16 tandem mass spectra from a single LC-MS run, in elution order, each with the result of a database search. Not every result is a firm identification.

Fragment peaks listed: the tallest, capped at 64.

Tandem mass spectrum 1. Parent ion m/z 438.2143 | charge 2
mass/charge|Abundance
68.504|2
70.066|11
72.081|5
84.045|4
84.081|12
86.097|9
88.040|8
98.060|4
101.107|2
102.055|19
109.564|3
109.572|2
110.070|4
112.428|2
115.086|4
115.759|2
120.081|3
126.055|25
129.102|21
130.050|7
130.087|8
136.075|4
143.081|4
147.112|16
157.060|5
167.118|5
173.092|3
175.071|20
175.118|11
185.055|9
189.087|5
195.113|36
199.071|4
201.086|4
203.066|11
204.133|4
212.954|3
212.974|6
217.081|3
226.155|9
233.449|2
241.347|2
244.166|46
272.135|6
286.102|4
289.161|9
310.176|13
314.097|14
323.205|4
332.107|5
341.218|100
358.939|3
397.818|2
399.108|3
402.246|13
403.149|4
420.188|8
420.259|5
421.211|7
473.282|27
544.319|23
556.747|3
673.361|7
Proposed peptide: DSEAAINR
ID confidence: 0.99
Molecular formula: C34H58N12O15
Bond coverage: 6 of 7
Matched peaks:
* 84.045 = imm E-H2O
* 86.097 = imm L/I
* 88.040 = a(1)
* 102.055 = imm E
* 175.071 = a(2)
* 175.118 = y(1)
* 185.055 = b(2)-H2O
* 203.066 = b(2)
* 272.135 = y(2)-NH3
* 289.161 = y(2)
* 314.097 = b(3)-H2O
* 332.107 = b(3)
* 402.246 = y(3)
* 403.149 = b(4)
* 473.282 = y(4)
* 544.319 = y(5)
* 673.361 = y(6)

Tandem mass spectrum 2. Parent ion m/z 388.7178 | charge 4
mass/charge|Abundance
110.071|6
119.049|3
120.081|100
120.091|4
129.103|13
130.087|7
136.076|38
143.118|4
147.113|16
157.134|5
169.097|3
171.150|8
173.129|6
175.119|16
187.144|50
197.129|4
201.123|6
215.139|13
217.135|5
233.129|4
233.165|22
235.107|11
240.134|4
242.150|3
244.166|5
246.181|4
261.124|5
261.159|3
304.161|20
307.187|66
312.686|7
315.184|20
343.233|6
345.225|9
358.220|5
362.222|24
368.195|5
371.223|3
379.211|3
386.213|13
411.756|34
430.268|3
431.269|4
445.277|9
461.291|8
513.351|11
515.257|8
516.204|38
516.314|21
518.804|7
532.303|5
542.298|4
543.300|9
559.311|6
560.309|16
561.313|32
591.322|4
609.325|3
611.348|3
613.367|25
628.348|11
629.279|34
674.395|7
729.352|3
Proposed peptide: RASAEDVVVVHGRR picked at isotope +1
ID confidence: 0.99
Molecular formula: C64H111N25O20
Bond coverage: 8 of 13
Matched peaks:
* 110.071 = imm H
* 130.087 = y(3)³⁺
* 175.119 = y(1)
* 312.686 = y(5)²⁺
* 358.220 = a(4)
* 362.222 = y(6)²⁺
* 386.213 = b(4)
* 411.756 = y(7)²⁺
* 461.291 = y(8)²⁺
* 515.257 = b(5)
* 518.804 = y(9)²⁺
* 729.352 = b(7)

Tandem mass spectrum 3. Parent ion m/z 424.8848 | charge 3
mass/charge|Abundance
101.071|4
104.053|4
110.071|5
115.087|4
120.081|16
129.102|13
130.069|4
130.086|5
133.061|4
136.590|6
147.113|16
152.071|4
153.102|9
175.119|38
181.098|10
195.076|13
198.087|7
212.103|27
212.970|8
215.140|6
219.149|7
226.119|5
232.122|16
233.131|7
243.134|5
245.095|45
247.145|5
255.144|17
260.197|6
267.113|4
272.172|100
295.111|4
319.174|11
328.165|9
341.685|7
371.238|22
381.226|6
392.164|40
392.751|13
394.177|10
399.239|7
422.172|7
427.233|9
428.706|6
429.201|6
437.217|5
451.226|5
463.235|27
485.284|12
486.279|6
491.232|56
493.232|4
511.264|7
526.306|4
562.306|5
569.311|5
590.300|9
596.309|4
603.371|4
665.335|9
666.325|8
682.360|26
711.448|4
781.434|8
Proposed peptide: PM[Oxidation]FVVN[Ammonia-loss]TNVPR
ID confidence: 0.45
Close rivals: PM[Oxidation]FVVNTN[Ammonia-loss]VPR, probability 0.25; anything else, probability 0.30
Matched peaks for the leading candidate:
* 104.053 = imm M
* 120.081 = imm F
* 136.590 = y(2)²⁺
* 175.119 = y(1)
* 181.098 = b(2)-CH4SO
* 219.149 = internal-FV-CO
* 245.095 = b(2)
* 247.145 = internal-FV
* 255.144 = y(2)-NH3
* 267.113 = internal-M[Oxidation]F-CO
* 272.172 = y(2)
* 295.111 = internal-M[Oxidation]F
* 328.165 = b(3)-CH4SO
* 371.238 = y(3)
* 392.164 = b(3)
* 394.177 = internal-M[Oxidation]FV
* 427.233 = b(4)-CH4SO
* 463.235 = a(4)
* 485.284 = y(4)
* 491.232 = b(4)
* 526.306 = b(5)-CH4SO
* 562.306 = a(5)
* 590.300 = b(5)
* 665.335 = y(6)-H2O
* 666.325 = y(6)-NH3

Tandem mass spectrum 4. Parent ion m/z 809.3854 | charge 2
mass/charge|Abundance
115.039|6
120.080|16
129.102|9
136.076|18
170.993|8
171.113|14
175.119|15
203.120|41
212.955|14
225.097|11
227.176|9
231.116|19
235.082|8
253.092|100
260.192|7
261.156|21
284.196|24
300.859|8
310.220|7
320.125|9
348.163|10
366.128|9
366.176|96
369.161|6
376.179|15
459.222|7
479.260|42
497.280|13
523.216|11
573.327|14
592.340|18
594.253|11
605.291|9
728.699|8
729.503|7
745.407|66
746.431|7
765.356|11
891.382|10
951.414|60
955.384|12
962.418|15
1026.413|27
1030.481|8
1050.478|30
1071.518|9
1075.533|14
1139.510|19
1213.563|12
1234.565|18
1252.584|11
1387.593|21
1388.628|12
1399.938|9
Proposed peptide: DHLLLATMEAM[Oxidation]N[Deamidated]GGK
ID confidence: 0.98
Molecular formula: C67H112N18O24S2
Bond coverage: 9 of 14
Matched peaks:
* 129.102 = y(1)-H2O
* 225.097 = a(2)
* 227.176 = internal-LL
* 235.082 = b(2)-H2O
* 253.092 = b(2)
* 261.156 = y(3)
* 348.163 = b(3)-H2O
* 366.176 = b(3)
* 376.179 = y(4)
* 479.260 = b(4)
* 523.216 = y(5)
* 592.340 = b(5)
* 594.253 = y(6)
* 891.382 = y(9)-CH4SO
* 955.384 = y(9)
* 962.418 = y(10)-CH4SO
* 1026.413 = y(10)
* 1139.510 = y(11)
* 1234.565 = y(12)-H2O
* 1252.584 = y(12)

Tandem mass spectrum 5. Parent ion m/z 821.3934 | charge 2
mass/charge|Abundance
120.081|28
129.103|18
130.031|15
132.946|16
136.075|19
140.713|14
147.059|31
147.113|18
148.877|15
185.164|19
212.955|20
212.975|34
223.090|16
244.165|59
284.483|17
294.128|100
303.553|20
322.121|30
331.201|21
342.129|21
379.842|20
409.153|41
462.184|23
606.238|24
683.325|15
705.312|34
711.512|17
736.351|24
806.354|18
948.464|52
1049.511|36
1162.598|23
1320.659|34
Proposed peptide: C[Propionamide]FSALTPDETYVPK
ID confidence: 0.99
Molecular formula: C74H112N16O24S
Bond coverage: 7 of 13
Matched peaks:
* 120.081 = imm F
* 129.103 = y(1)-H2O
* 136.075 = imm Y
* 147.059 = a(1)
* 147.113 = y(1)
* 244.165 = y(2)
* 294.128 = a(2)
* 322.121 = b(2)
* 342.129 = internal-PDE
* 409.153 = b(3)
* 462.184 = b(4)-H2O
* 606.238 = internal-PDETY
* 705.312 = internal-PDETYV
* 948.464 = y(8)
* 1049.511 = y(9)
* 1162.598 = y(10)
* 1320.659 = y(12)

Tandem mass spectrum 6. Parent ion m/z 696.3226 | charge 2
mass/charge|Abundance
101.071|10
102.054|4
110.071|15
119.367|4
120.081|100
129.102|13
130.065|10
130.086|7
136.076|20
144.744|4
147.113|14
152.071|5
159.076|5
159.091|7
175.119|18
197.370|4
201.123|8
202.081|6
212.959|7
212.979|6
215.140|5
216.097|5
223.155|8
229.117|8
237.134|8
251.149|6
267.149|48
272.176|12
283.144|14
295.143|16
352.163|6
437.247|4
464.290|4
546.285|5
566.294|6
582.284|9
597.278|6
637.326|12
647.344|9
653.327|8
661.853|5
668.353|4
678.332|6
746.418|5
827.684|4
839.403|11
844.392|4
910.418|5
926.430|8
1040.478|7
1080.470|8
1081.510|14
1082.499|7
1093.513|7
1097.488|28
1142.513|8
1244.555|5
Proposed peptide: FFGNSW[Oxidation]AEVYR
ID confidence: 0.75
Close rivals: anything else, probability 0.25
Matched peaks:
* 102.054 = imm E
* 120.081 = imm F
* 136.076 = imm Y
* 159.091 = imm W
* 175.119 = y(1)
* 201.123 = internal-EV-CO
* 202.081 = internal-NS
* 229.117 = internal-EV
* 267.149 = a(2)
* 295.143 = b(2)
* 352.163 = b(3)
* 437.247 = y(3)
* 566.294 = y(4)
* 637.326 = y(5)
* 839.403 = y(6)
* 926.430 = y(7)
* 1040.478 = y(8)
* 1080.470 = y(9)-NH3
* 1097.488 = y(9)
* 1244.555 = y(10)

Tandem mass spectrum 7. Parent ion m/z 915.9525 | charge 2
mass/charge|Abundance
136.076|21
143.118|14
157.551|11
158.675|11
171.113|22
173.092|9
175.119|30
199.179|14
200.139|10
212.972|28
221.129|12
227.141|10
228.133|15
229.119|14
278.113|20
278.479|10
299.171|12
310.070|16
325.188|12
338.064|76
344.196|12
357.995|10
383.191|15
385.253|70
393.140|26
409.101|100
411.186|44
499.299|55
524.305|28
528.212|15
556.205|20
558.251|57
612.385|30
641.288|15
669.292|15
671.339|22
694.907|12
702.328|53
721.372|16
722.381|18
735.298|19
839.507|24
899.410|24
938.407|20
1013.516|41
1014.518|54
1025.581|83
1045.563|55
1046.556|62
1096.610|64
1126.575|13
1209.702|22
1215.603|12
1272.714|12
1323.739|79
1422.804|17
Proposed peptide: C[Trioxidation]DAAVNLAGENILNPLR
ID confidence: 0.85
Close rivals: anything else, probability 0.15
Molecular formula: C75H127N23O28S
Bond coverage: 11 of 16
Matched peaks:
* 143.118 = internal-AV-CO
* 171.113 = internal-AV
* 175.119 = y(1)
* 200.139 = internal-NL-CO
* 228.133 = internal-NL
* 299.171 = internal-NLA
* 310.070 = a(3)
* 325.188 = internal-LNP
* 338.064 = b(3)
* 385.253 = y(3)
* 409.101 = b(4)
* 499.299 = y(4)
* 612.385 = y(5)
* 735.298 = b(7)
* 839.507 = y(7)
* 1025.581 = y(9)
* 1096.610 = y(10)
* 1209.702 = y(11)
* 1323.739 = y(12)
* 1422.804 = y(13)

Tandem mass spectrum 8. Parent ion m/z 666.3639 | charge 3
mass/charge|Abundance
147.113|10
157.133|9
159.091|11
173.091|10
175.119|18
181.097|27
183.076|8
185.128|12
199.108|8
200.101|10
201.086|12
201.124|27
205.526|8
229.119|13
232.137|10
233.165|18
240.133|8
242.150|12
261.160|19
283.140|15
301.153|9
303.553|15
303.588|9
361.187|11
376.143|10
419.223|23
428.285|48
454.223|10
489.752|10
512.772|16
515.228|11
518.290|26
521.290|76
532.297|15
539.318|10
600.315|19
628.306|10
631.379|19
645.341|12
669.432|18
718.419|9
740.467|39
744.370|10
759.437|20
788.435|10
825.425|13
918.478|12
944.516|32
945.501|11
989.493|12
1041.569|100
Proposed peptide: FAAANGIPTIPGQQLVTE[Methyl]R
ID confidence: 0.90
Molecular formula: C89H145N25O27
Bond coverage: 9 of 18
Matched peaks:
* 175.119 = y(1)
* 181.097 = internal-PT-H2O
* 199.108 = internal-PT
* 201.124 = internal-VT
* 242.150 = internal-QL
* 283.140 = internal-PGQ
* 301.153 = y(2)-NH3
* 361.187 = b(4)
* 419.223 = y(3)
* 512.772 = y(9)-NH3²⁺
* 515.228 = b(6)-NH3
* 518.290 = y(4)
* 521.290 = y(9)²⁺
* 628.306 = b(7)-NH3
* 631.379 = y(5)
* 645.341 = b(7)
* 759.437 = y(6)
* 825.425 = b(9)-H2O
* 944.516 = y(8)
* 1041.569 = y(9)

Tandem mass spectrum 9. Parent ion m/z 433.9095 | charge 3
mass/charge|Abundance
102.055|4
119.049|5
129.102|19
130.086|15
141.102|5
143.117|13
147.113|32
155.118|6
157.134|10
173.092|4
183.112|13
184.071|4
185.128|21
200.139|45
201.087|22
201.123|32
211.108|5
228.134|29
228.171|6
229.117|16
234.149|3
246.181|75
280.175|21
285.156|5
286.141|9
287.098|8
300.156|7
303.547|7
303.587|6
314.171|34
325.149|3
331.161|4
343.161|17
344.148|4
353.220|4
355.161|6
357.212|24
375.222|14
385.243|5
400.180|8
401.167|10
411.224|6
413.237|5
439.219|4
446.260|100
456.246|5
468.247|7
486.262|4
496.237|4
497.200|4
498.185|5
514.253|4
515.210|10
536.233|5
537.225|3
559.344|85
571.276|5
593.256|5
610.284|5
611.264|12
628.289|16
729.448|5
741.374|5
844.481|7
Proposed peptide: DLNLDGIIAEVK
ID confidence: 0.70
Close rivals: NLDLDGIIAEVK, probability 0.20
Matched peaks for the leading candidate:
* 102.055 = imm E
* 129.102 = y(1)-H2O
* 130.086 = y(1)-NH3
* 147.113 = y(1)
* 157.134 = internal-IA-CO
* 173.092 = internal-AE-CO
* 185.128 = internal-IA
* 200.139 = internal-LN-CO
* 201.087 = internal-AE
* 201.123 = a(2)
* 211.108 = b(2)-H2O
* 228.134 = internal-LN
* 228.171 = y(2)-H2O
* 229.117 = b(2)
* 246.181 = y(2)
* 280.175 = y(5)²⁺
* 286.141 = internal-LDG
* 300.156 = internal-AEV
* 314.171 = internal-IAE
* 325.149 = b(3)-H2O
* 343.161 = b(3)
* 357.212 = y(3)-H2O
* 375.222 = y(3)
* 400.180 = internal-NLDG
* 413.237 = internal-IAEV
* 439.219 = b(4)-NH3
* 446.260 = y(4)
* 456.246 = b(4)
* 559.344 = y(5)
* 571.276 = b(5)
* 610.284 = b(6)-H2O
* 611.264 = b(6)-NH3
* 628.289 = b(6)
* 729.448 = y(7)
* 741.374 = b(7)
* 844.481 = y(8)

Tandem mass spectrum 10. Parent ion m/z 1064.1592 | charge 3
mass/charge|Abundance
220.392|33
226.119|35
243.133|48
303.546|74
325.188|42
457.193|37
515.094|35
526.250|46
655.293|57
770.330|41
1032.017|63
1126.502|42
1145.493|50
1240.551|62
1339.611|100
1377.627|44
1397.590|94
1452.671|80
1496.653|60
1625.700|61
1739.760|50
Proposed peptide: GGPADLAGLEDEDVIIEVN[Ammonia-loss]GVNM[Oxidation]LDESYEK
ID confidence: 0.20
Close rivals: GGPADLAGLEDEDVIIEVNGVN[Ammonia-loss]M[Oxidation]LDESYEK, probability 0.20; anything else, probability 0.60
Matched peaks for the leading candidate:
* 226.119 = internal-GPA
* 243.133 = internal-LE
* 526.250 = y(4)
* 655.293 = y(5)
* 770.330 = y(6)
* 1240.551 = b(13)
* 1339.611 = b(14)
* 1397.590 = y(12)
* 1452.671 = b(15)
* 1496.653 = y(13)
* 1625.700 = y(14)

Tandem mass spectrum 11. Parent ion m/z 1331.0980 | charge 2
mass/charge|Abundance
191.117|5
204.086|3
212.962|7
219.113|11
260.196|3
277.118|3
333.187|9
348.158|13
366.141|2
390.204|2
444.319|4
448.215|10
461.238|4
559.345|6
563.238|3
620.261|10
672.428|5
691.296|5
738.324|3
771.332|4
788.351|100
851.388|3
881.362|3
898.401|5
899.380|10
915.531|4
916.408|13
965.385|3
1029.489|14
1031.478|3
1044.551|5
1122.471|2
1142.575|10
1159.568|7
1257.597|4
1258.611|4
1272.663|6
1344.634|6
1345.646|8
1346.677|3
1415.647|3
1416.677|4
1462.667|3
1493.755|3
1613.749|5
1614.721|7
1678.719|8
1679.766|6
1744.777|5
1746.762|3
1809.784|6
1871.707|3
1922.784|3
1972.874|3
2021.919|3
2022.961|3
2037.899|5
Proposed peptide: MFSSGIDLM[Oxidation]DMASDLLQPAGDDSAR picked at isotope +2
ID confidence: 0.55
Close rivals: MFSSGIDLMDM[Oxidation]ASDLLQPAGDDSAR picked at isotope +2, probability 0.45
Matched peaks for the leading candidate:
* 333.187 = y(3)
* 366.141 = b(3)
* 448.215 = y(4)
* 563.238 = y(5)
* 620.261 = y(6)
* 691.296 = y(7)
* 771.332 = y(8)-NH3
* 788.351 = y(8)
* 851.388 = b(8)
* 898.401 = y(9)-H2O
* 899.380 = y(9)-NH3
* 916.408 = y(9)
* 1029.489 = y(10)
* 1142.575 = y(11)
* 1257.597 = y(12)
* 1258.611 = y(12) 13C
* 1344.634 = y(13)
* 1345.646 = y(13) 13C
* 1679.766 = b(16)-CH4SO
* 1744.777 = y(17)-CH4SO
* 1972.874 = y(19)-CH4SO
* 2021.919 = b(19)-H2O

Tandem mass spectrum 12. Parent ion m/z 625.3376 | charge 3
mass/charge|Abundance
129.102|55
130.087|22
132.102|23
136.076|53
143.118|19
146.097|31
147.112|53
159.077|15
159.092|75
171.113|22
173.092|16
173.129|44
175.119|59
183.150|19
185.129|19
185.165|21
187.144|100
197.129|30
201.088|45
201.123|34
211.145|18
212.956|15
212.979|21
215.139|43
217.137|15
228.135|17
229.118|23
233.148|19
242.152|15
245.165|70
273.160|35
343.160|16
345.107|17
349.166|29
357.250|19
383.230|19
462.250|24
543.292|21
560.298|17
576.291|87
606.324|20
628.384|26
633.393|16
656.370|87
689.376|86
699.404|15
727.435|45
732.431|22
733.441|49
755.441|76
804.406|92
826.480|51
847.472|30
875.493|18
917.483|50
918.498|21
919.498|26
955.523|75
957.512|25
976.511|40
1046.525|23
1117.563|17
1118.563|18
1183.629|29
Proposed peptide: TRDGLLVAELDLNLC[Propionamide]R picked at isotope +2
ID confidence: 0.99
Molecular formula: C79H138N24O26S
Bond coverage: 11 of 15
Matched peaks:
* 175.119 = y(1)
* 343.160 = internal-DLN
* 349.166 = y(2)
* 462.250 = y(3)
* 543.292 = b(5)
* 576.291 = y(4)
* 656.370 = b(6)
* 689.376 = y(5)
* 755.441 = b(7)
* 804.406 = y(6)
* 826.480 = b(8)
* 917.483 = y(7)
* 955.523 = b(9)
* 1046.525 = y(8)
* 1117.563 = y(9)
* 1118.563 = y(9) 13C
* 1183.629 = b(11)

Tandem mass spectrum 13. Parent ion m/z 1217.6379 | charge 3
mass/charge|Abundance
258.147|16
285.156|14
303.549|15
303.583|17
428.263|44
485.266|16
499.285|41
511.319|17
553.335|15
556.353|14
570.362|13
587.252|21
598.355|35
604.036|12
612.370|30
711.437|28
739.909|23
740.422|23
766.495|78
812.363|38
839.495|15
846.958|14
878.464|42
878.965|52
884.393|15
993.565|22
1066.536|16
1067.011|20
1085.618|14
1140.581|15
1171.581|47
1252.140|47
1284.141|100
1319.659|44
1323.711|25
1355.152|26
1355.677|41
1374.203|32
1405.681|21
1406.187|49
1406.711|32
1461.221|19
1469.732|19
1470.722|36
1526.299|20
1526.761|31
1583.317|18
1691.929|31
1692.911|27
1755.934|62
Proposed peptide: VTGVQLLQTSAPQPISC[Propionamide]DPSTMTHGYVPIKPGVR picked at isotope +2
ID confidence: 0.75
Close rivals: VTGVQLLQTSAPQ[Deamidated]PISC[Propionamide]DPSTMTHGYVPIKPGVR picked at isotope +1, probability 0.15; anything else, probability 0.10
Matched peaks for the leading candidate:
* 258.147 = b(3)
* 285.156 = internal-GVQ
* 428.263 = y(4)
* 485.266 = b(5)
* 556.353 = y(5)
* 570.362 = a(6)
* 598.355 = b(6)
* 711.437 = b(7)
* 766.495 = y(7)
* 839.495 = b(8)
* 1323.711 = b(13)
* 1355.152 = y(25)²⁺
* 1405.681 = y(26)²⁺
* 1406.187 = y(26)²⁺ 13C
* 1461.221 = y(27)-NH3²⁺
* 1469.732 = y(27)²⁺
* 1526.299 = y(28)²⁺

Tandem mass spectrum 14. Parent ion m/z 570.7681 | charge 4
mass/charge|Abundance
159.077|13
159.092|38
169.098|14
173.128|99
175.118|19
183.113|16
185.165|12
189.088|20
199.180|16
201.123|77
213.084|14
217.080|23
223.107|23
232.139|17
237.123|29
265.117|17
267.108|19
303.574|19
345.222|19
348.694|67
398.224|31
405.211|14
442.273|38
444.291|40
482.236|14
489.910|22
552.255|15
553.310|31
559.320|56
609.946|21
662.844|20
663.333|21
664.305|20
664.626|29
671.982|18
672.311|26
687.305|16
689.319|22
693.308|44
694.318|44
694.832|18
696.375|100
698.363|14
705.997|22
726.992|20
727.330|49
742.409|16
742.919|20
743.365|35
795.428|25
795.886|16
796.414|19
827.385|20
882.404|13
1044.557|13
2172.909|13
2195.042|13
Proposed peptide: VTSYC[Propionamide]HETM[Oxidation]TGWVHDVLGR picked at isotope +2
ID confidence: 0.85
Close rivals: VTSYC[Propionamide]HETMTGW[Oxidation]VHDVLGR picked at isotope +2, probability 0.10
Molecular formula: C98H148N28O31S2
Bond coverage: 12 of 18
Matched peaks for the leading candidate:
* 159.077 = internal-TG
* 159.092 = imm W
* 173.128 = a(2)
* 175.118 = y(1)
* 183.113 = b(2)-H2O
* 189.088 = internal-TS
* 201.123 = b(2)
* 232.139 = y(2)
* 267.108 = internal-HE
* 345.222 = y(3)
* 348.694 = y(6)²⁺
* 398.224 = y(7)²⁺
* 444.291 = y(4)
* 559.320 = y(5)
* 609.946 = y(15)³⁺
* 664.305 = y(16)³⁺
* 693.308 = y(17)³⁺
* 696.375 = y(6)
* 726.992 = y(18)³⁺
* 727.330 = y(18)³⁺ 13C
* 827.385 = y(14)²⁺

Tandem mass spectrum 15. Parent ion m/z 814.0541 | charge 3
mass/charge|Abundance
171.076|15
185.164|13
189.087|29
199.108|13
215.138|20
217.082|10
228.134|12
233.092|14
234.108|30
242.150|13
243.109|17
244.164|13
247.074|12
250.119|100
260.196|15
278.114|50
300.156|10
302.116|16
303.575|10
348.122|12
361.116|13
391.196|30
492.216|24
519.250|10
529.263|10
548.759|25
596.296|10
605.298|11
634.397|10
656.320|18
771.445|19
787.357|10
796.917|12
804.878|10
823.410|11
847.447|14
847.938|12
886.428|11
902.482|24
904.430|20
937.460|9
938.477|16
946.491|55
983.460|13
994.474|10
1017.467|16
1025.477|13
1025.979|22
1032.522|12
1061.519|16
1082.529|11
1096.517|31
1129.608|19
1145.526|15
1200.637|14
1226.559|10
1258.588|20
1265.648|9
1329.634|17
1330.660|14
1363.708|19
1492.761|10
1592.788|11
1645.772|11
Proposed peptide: NYINQYSEVAIQMVMHM[Oxidation]QPK
ID confidence: 0.75
Close rivals: anything else, probability 0.25
Matched peaks:
* 244.164 = y(2)
* 250.119 = a(2)
* 278.114 = b(2)
* 300.156 = internal-EVA
* 391.196 = b(3)
* 519.250 = y(4)
* 656.320 = y(5)
* 787.357 = y(6)
* 886.428 = y(7)
* 904.430 = y(15)²⁺
* 1017.467 = y(8)
* 1025.477 = y(17)²⁺
* 1025.979 = b(17)-H2O²⁺
* 1145.526 = y(9)
* 1258.588 = y(10)
* 1265.648 = y(11)-CH4SO
* 1329.634 = y(11)

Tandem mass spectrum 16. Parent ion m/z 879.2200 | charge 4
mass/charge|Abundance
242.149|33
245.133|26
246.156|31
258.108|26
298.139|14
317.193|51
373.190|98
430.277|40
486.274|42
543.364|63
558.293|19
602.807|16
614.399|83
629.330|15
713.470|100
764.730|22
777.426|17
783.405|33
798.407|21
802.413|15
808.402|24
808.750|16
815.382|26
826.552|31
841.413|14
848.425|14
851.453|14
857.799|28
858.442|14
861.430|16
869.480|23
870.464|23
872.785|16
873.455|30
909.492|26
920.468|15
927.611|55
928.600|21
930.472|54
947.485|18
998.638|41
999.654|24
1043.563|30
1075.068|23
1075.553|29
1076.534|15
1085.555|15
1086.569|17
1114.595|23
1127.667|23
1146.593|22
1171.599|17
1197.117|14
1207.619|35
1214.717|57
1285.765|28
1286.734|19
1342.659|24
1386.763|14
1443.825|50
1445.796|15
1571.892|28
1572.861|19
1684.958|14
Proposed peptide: MLQLPEAFLAGEAGEGGGVIQGTASEATLVALLAAR picked at isotope +2
ID confidence: 0.98
Molecular formula: C154H255N41O50S
Bond coverage: 23 of 35
Matched peaks:
* 242.149 = internal-LQ
* 245.133 = b(2)
* 246.156 = y(2)
* 258.108 = internal-AGE
* 298.139 = internal-PEA
* 317.193 = y(3)
* 373.190 = b(3)
* 430.277 = y(4)
* 486.274 = b(4)
* 543.364 = y(5)
* 558.293 = internal-PEAFL
* 614.399 = y(6)
* 629.330 = internal-PEAFLA
* 713.470 = y(7)
* 777.426 = y(16)-H2O²⁺
* 783.405 = b(7)
* 826.552 = y(8)
* 927.611 = y(9)
* 930.472 = b(8)
* 998.638 = y(10)
* 1043.563 = b(9)
* 1114.595 = b(10)
* 1127.667 = y(11)
* 1171.599 = b(11)
* 1214.717 = y(12)
* 1285.765 = y(13)
* 1443.825 = y(15)
* 1571.892 = y(16)
* 1684.958 = y(17)

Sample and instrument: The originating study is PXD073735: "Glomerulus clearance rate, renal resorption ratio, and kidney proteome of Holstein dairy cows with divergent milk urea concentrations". The sample under study is from Bos taurus. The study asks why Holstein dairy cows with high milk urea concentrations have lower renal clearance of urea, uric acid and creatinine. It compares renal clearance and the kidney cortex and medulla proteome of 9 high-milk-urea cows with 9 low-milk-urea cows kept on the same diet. The peptides come from proteins digested with trypsin. The mass spectrometer used for acquisition was Q Exactive HF.